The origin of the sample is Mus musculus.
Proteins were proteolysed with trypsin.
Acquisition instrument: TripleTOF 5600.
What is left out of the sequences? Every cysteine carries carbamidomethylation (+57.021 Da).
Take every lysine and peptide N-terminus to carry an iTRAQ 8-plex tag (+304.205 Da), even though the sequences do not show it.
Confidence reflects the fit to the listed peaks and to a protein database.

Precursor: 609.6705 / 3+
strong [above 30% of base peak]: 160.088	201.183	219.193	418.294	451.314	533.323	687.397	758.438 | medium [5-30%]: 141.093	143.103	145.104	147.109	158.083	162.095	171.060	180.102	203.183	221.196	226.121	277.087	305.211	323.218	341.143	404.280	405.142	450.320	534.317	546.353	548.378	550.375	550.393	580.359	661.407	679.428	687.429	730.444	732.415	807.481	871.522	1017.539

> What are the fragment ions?
451.314 y1 | 418.294 b1 | 546.353 b2 | 305.211 cleaved tag | 661.407 y3-H2O | 679.428 y3 | 580.359 y2 | 1017.539 b6

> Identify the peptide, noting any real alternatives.
IQPQMDMVEK
Confidence: confident

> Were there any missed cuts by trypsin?
None.